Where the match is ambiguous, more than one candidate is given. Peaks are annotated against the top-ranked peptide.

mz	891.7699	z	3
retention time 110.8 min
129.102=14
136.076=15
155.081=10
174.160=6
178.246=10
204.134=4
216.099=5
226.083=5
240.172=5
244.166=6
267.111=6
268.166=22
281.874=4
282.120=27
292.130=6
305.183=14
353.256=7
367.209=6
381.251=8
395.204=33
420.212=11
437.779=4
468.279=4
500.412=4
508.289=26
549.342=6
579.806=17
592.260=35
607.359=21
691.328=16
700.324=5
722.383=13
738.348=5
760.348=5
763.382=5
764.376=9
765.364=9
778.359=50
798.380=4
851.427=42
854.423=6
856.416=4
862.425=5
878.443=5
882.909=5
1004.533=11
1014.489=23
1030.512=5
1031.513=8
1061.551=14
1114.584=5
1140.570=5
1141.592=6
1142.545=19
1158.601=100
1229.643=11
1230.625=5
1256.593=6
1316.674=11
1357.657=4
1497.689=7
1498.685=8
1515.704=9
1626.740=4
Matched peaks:
ion	m/z
y1-H2O	129.10
immonium Y	136.08
internal PG	155.08
y2	204.13
internal NT	216.10
internal PGI	268.17
b3	282.12
internal YQ	292.13
y3	305.18
a4	367.21
internal PGIL	381.25
b4	395.20
y4	420.21
internal PGILS	468.28
b5	508.29
y12(2+)	579.81
y6	592.26
b6	607.36
y7	691.33
b7	722.38
y8-H2O	760.35
y8	778.36
b15-NH3(2+)	798.38
b8	851.43
y10	1004.53
b9	1014.49
y11	1061.55
b10	1142.55
y12	1158.60
y13	1229.64
b11	1256.59
y14	1316.67
b14-H2O	1497.69
b14-NH3	1498.69
b14	1515.70
Sequence: SGHIIVDEYQNTSAPGILSVGDDTGK
Confidence in the match: 99%
PTMs: none
Theoretical neutral mass: 2672.2930 Da
Precursor error: -1.9 ppm
Share of listed intensity explained: 80%
Backbone bonds with an ion: 20 of 25
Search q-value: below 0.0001
Order not shown by the fragments: S1-H3, G21-D22, G25-K26

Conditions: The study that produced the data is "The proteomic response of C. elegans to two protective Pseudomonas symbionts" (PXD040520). Species: Caenorhabditis elegans. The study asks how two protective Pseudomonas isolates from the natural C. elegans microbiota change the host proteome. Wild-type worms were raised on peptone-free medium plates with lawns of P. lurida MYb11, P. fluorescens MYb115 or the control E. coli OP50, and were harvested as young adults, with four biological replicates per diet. Sample conditions: material: whole body; genotype: wild type; treatment: Escherichia coli OP50 (control); time: 12 h post L4 (young adult); medium: peptone-free medium plates. Protease for the digest: trypsin. These are HCD spectra acquired on Orbitrap Fusion Lumos.